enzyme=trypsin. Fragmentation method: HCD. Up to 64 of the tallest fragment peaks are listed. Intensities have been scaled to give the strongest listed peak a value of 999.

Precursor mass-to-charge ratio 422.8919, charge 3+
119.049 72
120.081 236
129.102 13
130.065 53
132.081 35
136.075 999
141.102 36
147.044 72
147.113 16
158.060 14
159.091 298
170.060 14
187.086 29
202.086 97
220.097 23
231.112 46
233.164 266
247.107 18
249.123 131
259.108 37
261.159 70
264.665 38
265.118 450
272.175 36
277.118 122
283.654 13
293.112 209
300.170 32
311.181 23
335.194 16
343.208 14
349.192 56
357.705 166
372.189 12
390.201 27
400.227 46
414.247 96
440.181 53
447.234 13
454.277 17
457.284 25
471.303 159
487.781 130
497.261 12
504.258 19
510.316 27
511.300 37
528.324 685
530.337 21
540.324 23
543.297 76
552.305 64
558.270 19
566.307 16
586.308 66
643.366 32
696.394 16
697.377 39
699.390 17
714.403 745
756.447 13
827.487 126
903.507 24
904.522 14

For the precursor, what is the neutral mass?
(m/z − 1.00728) × 3 = 1265.654 Da.

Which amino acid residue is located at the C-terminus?
Lysine, written K.

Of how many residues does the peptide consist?
The peptide is 10 residues long.

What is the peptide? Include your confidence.
YEFLWGPRAK
Chance of being right: 99%
Could also be: none

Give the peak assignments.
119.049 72 n/a
120.081 236 imm F
129.102 13 y1-H2O
130.065 53 n/a
132.081 35 n/a
136.075 999 imm Y
141.102 36 n/a
147.044 72 n/a
147.113 16 y1
158.060 14 n/a
159.091 298 imm W
170.060 14 n/a
187.086 29 n/a
202.086 97 n/a
220.097 23 n/a
231.112 46 n/a
233.164 266 int FL-CO
247.107 18 n/a
249.123 131 int EF-CO
259.108 37 int EF-H2O
261.159 70 int FL
264.665 38 y5++
265.118 450 a2
272.175 36 int LW-CO
277.118 122 int EF
283.654 13 n/a
293.112 209 b2
300.170 32 int LW
311.181 23 int GPR
335.194 16 n/a
343.208 14 n/a
349.192 56 y6-NH3++
357.705 166 y6++
372.189 12 int EFL-H2O
390.201 27 int EFL
400.227 46 n/a
414.247 96 y7++
440.181 53 b3
447.234 13 n/a
454.277 17 y4-NH3
457.284 25 n/a
471.303 159 y4
487.781 130 y8++
497.261 12 int WGPR
504.258 19 int FLWG
510.316 27 n/a
511.300 37 y5-NH3
528.324 685 y5
530.337 21 n/a
540.324 23 n/a
543.297 76 y9-H2O++
552.305 64 y9++
558.270 19 n/a
566.307 16 n/a
586.308 66 n/a
643.366 32 n/a
696.394 16 n/a
697.377 39 y6-NH3
699.390 17 n/a
714.403 745 y6
756.447 13 n/a
827.487 126 y7
903.507 24 n/a
904.522 14 n/a

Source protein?
Melanoma-associated antigen B16 (MAGEB16, A2A368), residues 273 to 282.

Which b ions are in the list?
b2 and b3.

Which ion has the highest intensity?
The signal at m/z 136.075 corresponds to imm Y, namely the immonium ion of tyrosine.

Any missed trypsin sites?
1, after R8.